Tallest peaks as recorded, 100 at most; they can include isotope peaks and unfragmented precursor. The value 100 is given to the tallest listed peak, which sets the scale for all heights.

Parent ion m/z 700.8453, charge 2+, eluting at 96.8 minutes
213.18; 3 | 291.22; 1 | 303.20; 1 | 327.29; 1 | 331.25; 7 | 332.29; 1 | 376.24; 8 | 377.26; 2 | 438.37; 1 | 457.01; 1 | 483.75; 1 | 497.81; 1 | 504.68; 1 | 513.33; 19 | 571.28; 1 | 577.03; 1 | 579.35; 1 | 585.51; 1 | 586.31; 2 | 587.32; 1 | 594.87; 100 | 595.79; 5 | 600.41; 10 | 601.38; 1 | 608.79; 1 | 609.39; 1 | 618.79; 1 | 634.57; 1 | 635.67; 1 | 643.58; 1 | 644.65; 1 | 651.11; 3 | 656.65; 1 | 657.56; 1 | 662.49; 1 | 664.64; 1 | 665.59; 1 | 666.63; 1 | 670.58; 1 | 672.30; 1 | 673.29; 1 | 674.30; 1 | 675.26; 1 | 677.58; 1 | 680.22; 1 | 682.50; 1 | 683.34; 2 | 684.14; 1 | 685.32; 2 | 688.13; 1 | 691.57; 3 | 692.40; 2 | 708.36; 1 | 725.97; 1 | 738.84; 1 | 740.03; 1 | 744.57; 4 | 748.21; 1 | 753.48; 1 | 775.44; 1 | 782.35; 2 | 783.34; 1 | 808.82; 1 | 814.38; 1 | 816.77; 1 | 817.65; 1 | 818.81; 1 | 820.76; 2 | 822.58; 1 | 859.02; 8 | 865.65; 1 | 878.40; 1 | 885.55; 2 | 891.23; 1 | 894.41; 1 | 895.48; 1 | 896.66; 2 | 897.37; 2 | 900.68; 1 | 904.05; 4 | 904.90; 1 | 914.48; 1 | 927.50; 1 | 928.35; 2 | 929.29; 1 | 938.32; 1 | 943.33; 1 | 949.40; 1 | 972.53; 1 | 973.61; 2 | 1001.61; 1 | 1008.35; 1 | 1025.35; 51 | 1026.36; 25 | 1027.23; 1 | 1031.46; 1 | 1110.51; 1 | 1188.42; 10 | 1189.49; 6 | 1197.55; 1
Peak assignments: 213.18 b2, 376.24 b3, 377.26 b3 iso1, 513.33 y9^2, 594.87 y10^2, 651.11 y11^2, 685.32 b6-NH3, 928.35 y8, 929.29 y8 iso1, 1025.35 y9, 1026.36 y9 iso1, 1188.42 y10, 1189.49 y10 iso1
Hits: {"VLYPNDNFFSGK": "confident"}
Theoretical neutral mass: 1399.6772 Da
Matched intensity: 65%
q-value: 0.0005
Precursor neutral mass: 1399.676 Da

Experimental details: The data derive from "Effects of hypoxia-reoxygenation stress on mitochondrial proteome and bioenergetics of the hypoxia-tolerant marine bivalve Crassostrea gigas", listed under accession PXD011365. The sample was taken from Magallana gigas. Sample conditions: material: gill mitochondria; extract: phosphoprotein-enriched mitochondrial proteins. Proteolytic enzyme: trypsin. The spectra were recorded with CID fragmentation. Fragments were measured at unit resolution, so match them within 0.5 m/z.